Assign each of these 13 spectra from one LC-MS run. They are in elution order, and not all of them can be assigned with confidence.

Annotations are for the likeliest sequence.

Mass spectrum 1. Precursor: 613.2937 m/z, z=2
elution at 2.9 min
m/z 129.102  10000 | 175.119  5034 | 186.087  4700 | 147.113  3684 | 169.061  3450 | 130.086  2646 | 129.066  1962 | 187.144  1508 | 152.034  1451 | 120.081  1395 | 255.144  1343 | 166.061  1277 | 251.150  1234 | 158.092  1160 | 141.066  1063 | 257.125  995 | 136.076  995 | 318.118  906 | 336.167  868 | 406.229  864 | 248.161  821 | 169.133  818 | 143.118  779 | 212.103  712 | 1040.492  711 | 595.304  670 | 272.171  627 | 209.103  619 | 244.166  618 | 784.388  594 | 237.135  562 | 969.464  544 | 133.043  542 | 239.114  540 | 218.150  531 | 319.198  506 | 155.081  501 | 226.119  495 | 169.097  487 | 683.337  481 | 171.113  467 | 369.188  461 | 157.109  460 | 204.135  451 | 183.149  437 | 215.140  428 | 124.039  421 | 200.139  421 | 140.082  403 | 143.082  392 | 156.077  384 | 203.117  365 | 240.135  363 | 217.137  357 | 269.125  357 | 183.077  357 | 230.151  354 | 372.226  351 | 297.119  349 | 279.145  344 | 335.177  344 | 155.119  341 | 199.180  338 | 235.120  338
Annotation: 129.102 -> y1-H2O, 130.086 -> y1-NH3, 136.076 -> imm Y, 147.113 -> y1, 158.092 -> a2, 169.061 -> b2-NH3, 186.087 -> b2, 200.139 -> y2-H2O, 218.150 -> y2, 239.114 -> b3-H2O, 257.125 -> b3, 297.119 -> b4-NH3, 319.198 -> y3, 406.229 -> y4, 683.337 -> y6, 784.388 -> y7, 969.464 -> y9, 1040.492 -> y10
Sequence: GQAGQTNYSTAK
How sure: moderate, 75%
Observed mass: 1224.573 Da

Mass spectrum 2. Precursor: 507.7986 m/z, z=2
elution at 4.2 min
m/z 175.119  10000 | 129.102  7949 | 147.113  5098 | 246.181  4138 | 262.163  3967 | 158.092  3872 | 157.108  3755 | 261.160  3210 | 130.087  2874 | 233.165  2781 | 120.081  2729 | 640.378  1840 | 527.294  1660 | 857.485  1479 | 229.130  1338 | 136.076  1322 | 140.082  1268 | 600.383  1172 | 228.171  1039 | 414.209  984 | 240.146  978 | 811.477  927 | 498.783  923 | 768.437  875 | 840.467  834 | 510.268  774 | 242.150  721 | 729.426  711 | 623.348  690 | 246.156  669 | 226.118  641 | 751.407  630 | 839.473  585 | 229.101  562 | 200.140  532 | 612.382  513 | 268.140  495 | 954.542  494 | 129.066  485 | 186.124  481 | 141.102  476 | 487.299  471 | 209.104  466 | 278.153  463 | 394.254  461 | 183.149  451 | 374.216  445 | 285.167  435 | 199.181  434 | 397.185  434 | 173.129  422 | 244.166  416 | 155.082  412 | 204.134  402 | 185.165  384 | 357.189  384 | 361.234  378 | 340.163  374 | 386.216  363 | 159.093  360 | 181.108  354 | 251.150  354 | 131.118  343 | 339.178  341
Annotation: 157.108 -> y1-H2O, 158.092 -> y1-NH3, 175.119 -> y1, 229.130 -> y2-NH3, 246.156 -> y2, 268.140 -> b2-NH3, 285.167 -> b2, 357.189 -> y3-NH3, 374.216 -> y3, 386.216 -> a3, 397.185 -> b3-NH3, 414.209 -> b3, 487.299 -> y4, 498.783 -> parent-NH3++, 510.268 -> b4-NH3, 527.294 -> b4, 600.383 -> y5, 612.382 -> a5, 623.348 -> b5-NH3, 640.378 -> b5, 729.426 -> y6, 751.407 -> b6-NH3, 768.437 -> b6, 811.477 -> a7, 839.473 -> b7, 857.485 -> y7
Sequence: RQELLQAR with an M+1 precursor
How sure: very strong, 99%
Backbone bonds with an ion: 7 of 7; Observed mass: 1013.583 Da (M+1 peak); Order taken from the database: none

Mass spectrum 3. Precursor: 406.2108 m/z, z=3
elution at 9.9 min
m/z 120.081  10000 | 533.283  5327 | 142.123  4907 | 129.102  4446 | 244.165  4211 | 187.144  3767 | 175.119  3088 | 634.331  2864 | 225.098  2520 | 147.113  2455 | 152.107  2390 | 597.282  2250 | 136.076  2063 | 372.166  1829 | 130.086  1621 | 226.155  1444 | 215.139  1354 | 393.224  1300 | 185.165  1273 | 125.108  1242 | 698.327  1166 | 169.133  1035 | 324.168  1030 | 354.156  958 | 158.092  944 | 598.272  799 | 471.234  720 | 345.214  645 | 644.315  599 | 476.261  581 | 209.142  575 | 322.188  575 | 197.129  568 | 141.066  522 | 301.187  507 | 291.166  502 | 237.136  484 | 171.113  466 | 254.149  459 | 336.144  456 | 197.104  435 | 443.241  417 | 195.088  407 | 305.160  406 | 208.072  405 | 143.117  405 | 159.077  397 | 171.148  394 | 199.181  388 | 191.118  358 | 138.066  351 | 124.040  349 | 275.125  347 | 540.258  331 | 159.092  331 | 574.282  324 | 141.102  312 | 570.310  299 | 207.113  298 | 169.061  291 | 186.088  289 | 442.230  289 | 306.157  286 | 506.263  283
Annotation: 120.081 -> imm F, 129.102 -> y1-H2O, 130.086 -> y1-NH3, 147.113 -> y1, 207.113 -> a2, 226.155 -> y2-H2O, 244.165 -> y2, 306.157 -> internal SHV-H2O, 324.168 -> internal SHV, 345.214 -> y3, 354.156 -> b3-H2O, 372.166 -> b3, 442.230 -> y4-H2O, 443.241 -> a4, 471.234 -> b4, 574.282 -> y5
Sequence: FSHVVANDTPK with an M+2 precursor
How sure: very strong, 99%
Backbone bonds with an ion: 6 of 10; Observed mass: 1215.611 Da (M+2 peak); Order taken from the database: F1-H3, V5-A6, N7-D8

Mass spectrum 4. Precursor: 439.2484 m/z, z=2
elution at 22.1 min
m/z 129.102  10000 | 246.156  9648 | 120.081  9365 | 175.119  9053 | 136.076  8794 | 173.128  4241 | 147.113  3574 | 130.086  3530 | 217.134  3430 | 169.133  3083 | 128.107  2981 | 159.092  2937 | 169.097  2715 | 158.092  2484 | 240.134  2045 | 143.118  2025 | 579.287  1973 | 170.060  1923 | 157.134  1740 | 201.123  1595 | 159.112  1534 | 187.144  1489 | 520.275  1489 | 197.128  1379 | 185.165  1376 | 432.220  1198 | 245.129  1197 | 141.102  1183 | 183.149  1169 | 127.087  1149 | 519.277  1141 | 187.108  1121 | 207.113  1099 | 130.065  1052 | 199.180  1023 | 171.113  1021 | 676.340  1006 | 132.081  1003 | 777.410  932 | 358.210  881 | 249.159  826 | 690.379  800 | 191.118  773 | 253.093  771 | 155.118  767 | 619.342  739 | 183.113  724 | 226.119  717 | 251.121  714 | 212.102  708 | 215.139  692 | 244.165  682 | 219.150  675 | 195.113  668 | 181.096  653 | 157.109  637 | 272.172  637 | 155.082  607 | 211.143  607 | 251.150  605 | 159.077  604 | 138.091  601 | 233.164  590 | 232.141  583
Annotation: 157.109 -> y1-H2O, 158.092 -> y1-NH3, 159.112 -> a2, 169.097 -> b2-H2O, 175.119 -> y1, 187.108 -> b2, 240.134 -> b3-H2O, 519.277 -> y5
Sequence: VSAVGVGMR with an M+2 precursor
How sure: very weak, 20%
Next best: VSAITTER with an M+1 precursor (very weak, 15%)
The fragments do not clearly separate these candidates.
Observed mass: 876.482 Da (M+2 peak)

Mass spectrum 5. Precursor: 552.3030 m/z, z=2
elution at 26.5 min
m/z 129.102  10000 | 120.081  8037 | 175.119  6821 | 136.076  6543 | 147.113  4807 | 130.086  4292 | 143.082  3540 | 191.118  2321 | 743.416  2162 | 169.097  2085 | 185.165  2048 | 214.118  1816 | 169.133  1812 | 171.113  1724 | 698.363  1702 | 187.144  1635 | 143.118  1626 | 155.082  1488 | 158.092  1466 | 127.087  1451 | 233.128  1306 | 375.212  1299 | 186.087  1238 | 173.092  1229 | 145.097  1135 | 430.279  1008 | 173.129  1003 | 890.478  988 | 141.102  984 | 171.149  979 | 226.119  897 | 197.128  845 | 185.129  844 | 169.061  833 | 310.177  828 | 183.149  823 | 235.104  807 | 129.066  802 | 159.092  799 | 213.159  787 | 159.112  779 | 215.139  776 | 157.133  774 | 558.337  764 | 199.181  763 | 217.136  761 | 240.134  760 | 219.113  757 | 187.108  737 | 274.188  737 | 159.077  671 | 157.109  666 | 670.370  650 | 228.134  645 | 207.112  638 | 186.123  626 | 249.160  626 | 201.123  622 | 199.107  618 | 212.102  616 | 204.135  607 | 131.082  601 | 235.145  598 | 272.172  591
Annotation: 120.081 -> imm F, 143.082 -> b2, 157.109 -> y1-H2O, 158.092 -> y1-NH3, 175.119 -> y1, 186.123 -> a3, 214.118 -> b3, 274.188 -> y2, 430.279 -> y4, 558.337 -> y5, 743.416 -> y7, 890.478 -> y8
Sequence: AAAFGQQGVVR
How sure: very strong, 99%
Error: +2.8 ppm; Backbone bonds with an ion: 7 of 10; Observed mass: 1102.591 Da; Order taken from the database: G5-Q6, G8-V9

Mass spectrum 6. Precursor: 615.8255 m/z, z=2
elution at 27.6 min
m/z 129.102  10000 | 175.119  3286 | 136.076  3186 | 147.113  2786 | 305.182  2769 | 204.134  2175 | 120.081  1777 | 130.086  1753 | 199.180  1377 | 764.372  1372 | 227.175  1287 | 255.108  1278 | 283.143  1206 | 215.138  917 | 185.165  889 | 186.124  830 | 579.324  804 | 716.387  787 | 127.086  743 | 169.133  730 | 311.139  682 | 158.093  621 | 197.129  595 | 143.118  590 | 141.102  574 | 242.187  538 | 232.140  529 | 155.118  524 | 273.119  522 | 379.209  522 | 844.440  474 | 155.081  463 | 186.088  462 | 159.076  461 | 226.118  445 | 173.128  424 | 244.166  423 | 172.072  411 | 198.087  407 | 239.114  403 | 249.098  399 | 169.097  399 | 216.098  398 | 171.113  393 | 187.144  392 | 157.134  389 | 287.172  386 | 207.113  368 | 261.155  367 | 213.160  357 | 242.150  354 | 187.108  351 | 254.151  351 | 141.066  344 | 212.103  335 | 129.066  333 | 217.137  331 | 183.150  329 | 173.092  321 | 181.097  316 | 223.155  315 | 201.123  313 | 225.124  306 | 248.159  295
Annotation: 120.081 -> imm F, 158.093 -> y1-NH3, 172.072 -> b2, 175.119 -> y1, 232.140 -> y2, 255.108 -> b3-H2O, 273.119 -> b3, 379.209 -> y3, 579.324 -> y5, 716.387 -> y6, 844.440 -> y7
Sequence: NGTLQHTVFGR with an M+1 precursor
How sure: very strong, 99%
Backbone bonds with an ion: 8 of 10; Observed mass: 1229.636 Da (M+1 peak); Order taken from the database: N1-G2, T7-V8

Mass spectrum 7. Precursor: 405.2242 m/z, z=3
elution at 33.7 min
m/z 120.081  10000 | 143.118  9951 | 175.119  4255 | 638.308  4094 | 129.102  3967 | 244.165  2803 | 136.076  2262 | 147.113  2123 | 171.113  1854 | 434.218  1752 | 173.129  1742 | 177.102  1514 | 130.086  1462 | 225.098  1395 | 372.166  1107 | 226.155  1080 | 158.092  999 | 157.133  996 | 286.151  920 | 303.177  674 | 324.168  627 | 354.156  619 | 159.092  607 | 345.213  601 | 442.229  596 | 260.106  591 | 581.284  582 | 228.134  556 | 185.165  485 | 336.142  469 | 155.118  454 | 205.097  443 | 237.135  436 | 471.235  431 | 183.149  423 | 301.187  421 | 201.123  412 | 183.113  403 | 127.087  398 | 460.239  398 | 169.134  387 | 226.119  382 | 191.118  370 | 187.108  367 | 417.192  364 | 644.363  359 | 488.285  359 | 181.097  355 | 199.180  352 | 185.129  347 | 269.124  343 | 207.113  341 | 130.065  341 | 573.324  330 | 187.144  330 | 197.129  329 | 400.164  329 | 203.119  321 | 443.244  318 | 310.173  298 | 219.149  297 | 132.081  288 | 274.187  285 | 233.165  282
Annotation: 120.081 -> imm F, 129.102 -> y1-H2O, 130.086 -> y1-NH3, 147.113 -> y1, 207.113 -> a2, 226.155 -> y2-H2O, 244.165 -> y2, 324.168 -> internal SHV, 345.213 -> y3, 354.156 -> b3-H2O, 372.166 -> b3, 442.229 -> y4-H2O, 460.239 -> y4, 471.235 -> b4, 573.324 -> y5, 644.363 -> y6
Sequence: FSHVVALDTPK
How sure: moderate, 75%
Observed mass: 1212.651 Da

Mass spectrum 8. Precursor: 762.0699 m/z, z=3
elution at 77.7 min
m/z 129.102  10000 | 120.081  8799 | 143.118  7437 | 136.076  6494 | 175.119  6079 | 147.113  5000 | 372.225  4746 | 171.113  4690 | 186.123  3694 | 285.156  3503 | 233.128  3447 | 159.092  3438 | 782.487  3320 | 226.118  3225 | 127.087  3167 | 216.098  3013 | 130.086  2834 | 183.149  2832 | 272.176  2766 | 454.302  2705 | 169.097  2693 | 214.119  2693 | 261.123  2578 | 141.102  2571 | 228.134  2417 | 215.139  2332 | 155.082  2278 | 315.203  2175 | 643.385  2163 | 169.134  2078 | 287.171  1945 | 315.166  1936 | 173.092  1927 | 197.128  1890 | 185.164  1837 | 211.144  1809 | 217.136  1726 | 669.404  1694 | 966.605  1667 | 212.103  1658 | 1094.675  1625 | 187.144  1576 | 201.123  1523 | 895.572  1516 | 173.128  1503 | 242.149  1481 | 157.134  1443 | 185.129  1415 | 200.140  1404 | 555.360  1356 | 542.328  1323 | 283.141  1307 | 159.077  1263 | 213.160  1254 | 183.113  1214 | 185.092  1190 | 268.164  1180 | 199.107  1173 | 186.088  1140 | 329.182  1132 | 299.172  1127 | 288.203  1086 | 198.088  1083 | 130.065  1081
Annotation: 129.102 -> y1-H2O, 130.086 -> y1-NH3, 143.118 -> a2, 147.113 -> y1, 171.113 -> b2, 200.140 -> y2-H2O, 201.123 -> y2-NH3, 226.118 -> internal GPA, 228.134 -> internal GIG, 268.164 -> internal IGP, 285.156 -> b3, 315.166 -> internal VNT, 315.203 -> y3, 329.182 -> internal TGIG, 372.225 -> y4, 542.328 -> y6, 643.385 -> y7
Sequence: AVNVNTANKDELQMLTGIGPAK
How sure: strong, 90%
Error: -0.6 ppm; Backbone bonds with an ion: 7 of 21; Observed mass: 2283.188 Da; Order taken from the database: A1-V2, V4-L15, G17-I18, P20-A21

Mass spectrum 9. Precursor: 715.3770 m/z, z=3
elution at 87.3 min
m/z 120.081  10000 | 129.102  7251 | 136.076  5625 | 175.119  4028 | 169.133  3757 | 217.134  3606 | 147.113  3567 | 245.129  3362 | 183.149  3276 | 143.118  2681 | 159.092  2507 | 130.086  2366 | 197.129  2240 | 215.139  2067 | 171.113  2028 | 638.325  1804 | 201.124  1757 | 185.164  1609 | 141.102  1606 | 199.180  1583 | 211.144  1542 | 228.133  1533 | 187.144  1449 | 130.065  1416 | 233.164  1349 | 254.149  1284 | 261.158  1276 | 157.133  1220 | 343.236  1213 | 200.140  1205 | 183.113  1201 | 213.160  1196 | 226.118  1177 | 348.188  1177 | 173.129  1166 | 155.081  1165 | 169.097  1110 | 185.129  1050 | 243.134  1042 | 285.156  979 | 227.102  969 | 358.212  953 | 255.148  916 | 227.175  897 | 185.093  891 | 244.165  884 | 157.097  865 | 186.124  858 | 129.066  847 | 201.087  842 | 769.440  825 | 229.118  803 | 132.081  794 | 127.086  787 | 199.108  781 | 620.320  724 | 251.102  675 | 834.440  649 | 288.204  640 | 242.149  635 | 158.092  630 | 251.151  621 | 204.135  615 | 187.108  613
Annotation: 120.081 -> imm F, 129.102 -> y1-H2O, 130.086 -> y1-NH3, 136.076 -> imm Y, 147.113 -> y1, 155.081 -> b2-H2O, 186.124 -> y2-H2O, 187.108 -> y2-NH3, 204.135 -> y2, 261.158 -> y3, 348.188 -> y4, 358.212 -> internal PFI, 620.320 -> b6-H2O, 638.325 -> b6, 834.440 -> b8
Sequence: TAHTLNPVPFILYDNVSGGK with an M+1 precursor
How sure: weak, 55%
Observed mass: 2143.109 Da (M+1 peak)

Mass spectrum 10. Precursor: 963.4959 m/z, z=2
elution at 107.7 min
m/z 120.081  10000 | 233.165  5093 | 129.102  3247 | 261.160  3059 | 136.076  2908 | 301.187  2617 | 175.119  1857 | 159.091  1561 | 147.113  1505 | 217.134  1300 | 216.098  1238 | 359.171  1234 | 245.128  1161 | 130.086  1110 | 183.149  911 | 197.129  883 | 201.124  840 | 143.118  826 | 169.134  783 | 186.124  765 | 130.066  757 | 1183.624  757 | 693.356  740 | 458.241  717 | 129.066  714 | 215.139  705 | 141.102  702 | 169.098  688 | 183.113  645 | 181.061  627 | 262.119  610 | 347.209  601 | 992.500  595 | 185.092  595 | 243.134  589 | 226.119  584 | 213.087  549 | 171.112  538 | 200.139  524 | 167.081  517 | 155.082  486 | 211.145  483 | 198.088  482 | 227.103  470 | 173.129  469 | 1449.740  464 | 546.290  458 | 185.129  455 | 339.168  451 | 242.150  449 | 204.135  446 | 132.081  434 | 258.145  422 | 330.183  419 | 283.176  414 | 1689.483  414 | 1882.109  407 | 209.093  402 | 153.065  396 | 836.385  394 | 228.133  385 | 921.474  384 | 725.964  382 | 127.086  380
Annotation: 120.081 -> imm F, 127.086 -> internal PG-CO, 129.102 -> y1-H2O, 130.086 -> y1-NH3, 143.118 -> internal VA-CO, 147.113 -> y1, 155.082 -> internal PG, 167.081 -> internal SP-H2O, 171.112 -> internal VA, 173.129 -> internal LS-CO, 183.113 -> internal LS-H2O, 185.092 -> internal SP, 186.124 -> y2-H2O, 198.088 -> internal SQ-H2O, 201.124 -> internal LS, 204.135 -> y2, 216.098 -> internal SQ, 217.134 -> internal PF-CO, 226.119 -> internal QP, 233.165 -> a2, 245.128 -> internal PF, 261.160 -> b2, 262.119 -> internal FN, 283.176 -> y3-H2O, 301.187 -> y3, 330.183 -> b3-H2O, 359.171 -> internal PFN, 458.241 -> b4-H2O, 546.290 -> y6, 693.356 -> y7, 921.474 -> y9, 992.500 -> y10, 1449.740 -> y14
Sequence: FLSQPFNVAEVFTGSPGK with an M+1 precursor
How sure: very strong, 99%
Backbone bonds with an ion: 9 of 17; Observed mass: 1924.977 Da (M+1 peak); Order taken from the database: F1-L2, S3-Q4, P5-V8, E10-V11, T13-S15

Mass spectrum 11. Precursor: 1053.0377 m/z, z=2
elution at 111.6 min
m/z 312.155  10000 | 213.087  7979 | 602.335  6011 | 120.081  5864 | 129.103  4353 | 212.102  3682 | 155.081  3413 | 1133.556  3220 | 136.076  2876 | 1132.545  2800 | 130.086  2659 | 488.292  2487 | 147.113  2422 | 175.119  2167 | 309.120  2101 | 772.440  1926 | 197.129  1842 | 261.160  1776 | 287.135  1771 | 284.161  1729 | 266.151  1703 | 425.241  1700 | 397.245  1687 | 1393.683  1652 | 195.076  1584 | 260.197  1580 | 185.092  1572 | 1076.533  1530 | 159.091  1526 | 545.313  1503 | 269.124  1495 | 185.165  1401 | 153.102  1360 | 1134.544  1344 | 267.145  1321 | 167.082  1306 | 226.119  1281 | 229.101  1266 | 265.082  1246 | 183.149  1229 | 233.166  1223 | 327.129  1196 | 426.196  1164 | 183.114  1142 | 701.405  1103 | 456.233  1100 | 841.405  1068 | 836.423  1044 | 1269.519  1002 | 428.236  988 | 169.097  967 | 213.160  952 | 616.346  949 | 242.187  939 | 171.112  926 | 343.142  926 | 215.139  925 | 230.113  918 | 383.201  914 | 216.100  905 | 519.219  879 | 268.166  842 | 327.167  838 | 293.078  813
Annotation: 120.081 -> imm F, 129.103 -> y1-H2O, 130.086 -> y1-NH3, 147.113 -> y1, 155.081 -> b2-H2O, 212.102 -> internal GGP, 242.187 -> y2-H2O, 260.197 -> y2, 269.124 -> b3-H2O, 287.135 -> b3, 312.155 -> internal PDV, 327.129 -> internal NPD, 343.142 -> internal GGPM, 425.241 -> internal PDVI, 426.196 -> internal NPDV, 488.292 -> y4, 545.313 -> y5, 602.335 -> y6, 701.405 -> y7, 772.440 -> y8, 841.405 -> b8-NH3, 1132.545 -> y12, 1133.556 -> y12 isotope
Sequence: ATNPDVIFLGGMDAVGGPMLK with an M+2 precursor
How sure: strong, 90%
Backbone bonds with an ion: 9 of 20; Observed mass: 2104.061 Da (M+2 peak); Order taken from the database: A1-N3, P4-L9, G10-D13, P18-M19

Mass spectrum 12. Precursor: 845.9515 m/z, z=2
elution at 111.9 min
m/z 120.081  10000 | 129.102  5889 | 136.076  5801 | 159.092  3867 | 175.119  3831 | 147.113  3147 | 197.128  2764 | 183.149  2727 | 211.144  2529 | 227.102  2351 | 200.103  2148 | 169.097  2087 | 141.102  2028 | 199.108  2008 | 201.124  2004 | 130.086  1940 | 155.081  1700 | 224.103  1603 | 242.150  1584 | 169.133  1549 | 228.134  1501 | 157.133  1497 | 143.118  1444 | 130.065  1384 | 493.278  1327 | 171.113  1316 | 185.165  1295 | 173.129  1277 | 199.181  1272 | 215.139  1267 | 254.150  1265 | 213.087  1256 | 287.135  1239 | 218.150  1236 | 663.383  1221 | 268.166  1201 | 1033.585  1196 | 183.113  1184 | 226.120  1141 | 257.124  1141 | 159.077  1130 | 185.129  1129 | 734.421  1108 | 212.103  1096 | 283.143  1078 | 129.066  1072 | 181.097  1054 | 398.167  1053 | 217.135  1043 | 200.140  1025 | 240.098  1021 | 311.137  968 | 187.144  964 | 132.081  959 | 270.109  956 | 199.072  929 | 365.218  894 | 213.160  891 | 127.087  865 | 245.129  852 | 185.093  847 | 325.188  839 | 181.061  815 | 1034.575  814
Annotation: 120.081 -> imm F, 129.102 -> y1-H2O, 130.086 -> y1-NH3, 147.113 -> y1, 159.092 -> imm W, 199.072 -> b2-H2O, 200.140 -> y2-H2O, 201.124 -> y2-NH3, 218.150 -> y2, 228.134 -> internal GLG, 242.150 -> internal LAG, 270.109 -> b3-H2O, 287.135 -> internal SAQ, 365.218 -> y3, 398.167 -> b4-H2O, 493.278 -> y5, 663.383 -> y7, 734.421 -> y8, 1033.585 -> y10
Sequence: ESAQQIWLAGLGAFAK with an M+1 precursor
How sure: strong, 90%
Backbone bonds with an ion: 7 of 15; Observed mass: 1689.888 Da (M+1 peak); Order taken from the database: E1-I6, W7-L8, G10-L11, G12-A13

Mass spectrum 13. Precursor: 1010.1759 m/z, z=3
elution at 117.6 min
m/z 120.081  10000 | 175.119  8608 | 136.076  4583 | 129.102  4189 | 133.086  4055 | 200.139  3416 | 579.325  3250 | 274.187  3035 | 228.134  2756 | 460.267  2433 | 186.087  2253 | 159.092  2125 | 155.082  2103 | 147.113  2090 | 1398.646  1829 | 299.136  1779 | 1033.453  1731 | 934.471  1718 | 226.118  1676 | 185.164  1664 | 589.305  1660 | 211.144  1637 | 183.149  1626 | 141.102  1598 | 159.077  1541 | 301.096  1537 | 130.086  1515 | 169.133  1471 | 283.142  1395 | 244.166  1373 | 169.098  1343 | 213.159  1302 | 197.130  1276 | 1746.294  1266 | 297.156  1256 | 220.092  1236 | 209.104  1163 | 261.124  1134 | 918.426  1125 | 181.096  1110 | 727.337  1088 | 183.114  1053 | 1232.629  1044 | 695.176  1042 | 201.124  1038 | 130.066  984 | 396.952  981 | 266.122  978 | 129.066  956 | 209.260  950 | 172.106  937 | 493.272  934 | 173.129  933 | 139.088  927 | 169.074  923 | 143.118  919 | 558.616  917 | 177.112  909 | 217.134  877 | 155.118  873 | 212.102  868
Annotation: 120.081 -> imm F, 159.092 -> imm W, 173.129 -> a2, 175.119 -> y1, 183.114 -> b2-H2O, 201.124 -> b2, 226.118 -> internal PGA, 244.166 -> a3, 266.122 -> internal AHG, 274.187 -> y2, 297.156 -> internal PGAA, 460.267 -> y3, 579.325 -> b6, 589.305 -> y4, 918.426 -> y7, 1033.453 -> y8, 1398.646 -> y11
Sequence: SIAHGLPASPGAATGQIVFFADEAEEWVR with an M+2 precursor
How sure: strong, 90%
Backbone bonds with an ion: 9 of 28; Observed mass: 3027.506 Da (M+2 peak); Order taken from the database: S1-I2, A3-L6, P7-V18, F19-A21, E23-E25

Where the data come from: Sample details: organism: wastewater treatment plant microbial community; extract: total protein, tryptic peptides. Proteins were proteolysed with trypsin. The instrument was Q Exactive Plus, and the fragmentation method was HCD.